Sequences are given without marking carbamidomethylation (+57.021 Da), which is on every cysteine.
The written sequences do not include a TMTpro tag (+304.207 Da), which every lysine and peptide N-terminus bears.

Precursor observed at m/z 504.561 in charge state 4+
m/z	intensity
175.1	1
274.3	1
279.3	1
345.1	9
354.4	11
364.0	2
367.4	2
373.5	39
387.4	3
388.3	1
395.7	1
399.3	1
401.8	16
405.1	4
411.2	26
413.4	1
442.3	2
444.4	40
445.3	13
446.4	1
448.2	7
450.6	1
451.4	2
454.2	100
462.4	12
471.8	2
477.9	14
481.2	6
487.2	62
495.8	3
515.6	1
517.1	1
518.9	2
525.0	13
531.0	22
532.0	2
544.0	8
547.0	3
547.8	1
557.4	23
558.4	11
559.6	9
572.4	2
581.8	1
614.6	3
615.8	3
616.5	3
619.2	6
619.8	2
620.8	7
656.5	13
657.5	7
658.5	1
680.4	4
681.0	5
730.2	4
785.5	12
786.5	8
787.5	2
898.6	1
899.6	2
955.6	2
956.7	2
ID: AKDHGLEVLGLVR (prob. 99%)
Chemical formula: C78[13C]14H157N21[15N]4O24; Matched intensity: 65%; Cleavages seen: 7 of 12; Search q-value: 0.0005; Precursor neutral mass: 2014.215 Da
Marked peaks:
175.1	1	n/a
274.3	1	n/a
279.3	1	n/a
345.1	9	n/a
354.4	11	n/a
364.0	2	n/a
367.4	2	n/a
373.5	39	n/a
387.4	3	y3
388.3	1	n/a
395.7	1	n/a
399.3	1	n/a
401.8	16	n/a
405.1	4	n/a
411.2	26	b6^3+
413.4	1	n/a
442.3	2	n/a
444.4	40	y4
445.3	13	y4 M+1
446.4	1	n/a
448.2	7	n/a
450.6	1	n/a
451.4	2	n/a
454.2	100	b7^3+
462.4	12	b3^2+
471.8	2	n/a
477.9	14	n/a
481.2	6	n/a
487.2	62	b8^3+
495.8	3	n/a
515.6	1	n/a
517.1	1	n/a
518.9	2	n/a
525.0	13	b9^3+
531.0	22	b4^2+
532.0	2	n/a
544.0	8	n/a
547.0	3	y10^2+
547.8	1	n/a
557.4	23	y5
558.4	11	y5 M+1
559.6	9	n/a
572.4	2	n/a
581.8	1	n/a
614.6	3	n/a
615.8	3	n/a
616.5	3	n/a
619.2	6	n/a
619.8	2	n/a
620.8	7	n/a
656.5	13	y6
657.5	7	y6 M+1
658.5	1	n/a
680.4	4	b7^2+
681.0	5	n/a
730.2	4	b8^2+
785.5	12	y7
786.5	8	n/a
787.5	2	n/a
898.6	1	n/a
899.6	2	n/a
955.6	2	y9
956.7	2	n/a

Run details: The analysed material came from Homo sapiens. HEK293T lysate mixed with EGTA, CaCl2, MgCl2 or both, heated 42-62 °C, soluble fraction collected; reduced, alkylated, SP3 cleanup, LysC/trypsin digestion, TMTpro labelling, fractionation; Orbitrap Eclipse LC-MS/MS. Sample conditions: strain: HEK293T; material: cell lysate, soluble fraction after heating; treatment: thermal gradient 42-62 °C (PISA); fraction: 2. The protein sample was treated with trypsin for digestion. Recorded with CID fragmentation (instrument: Orbitrap Eclipse). Expect fragment mass errors of up to 0.5 m/z.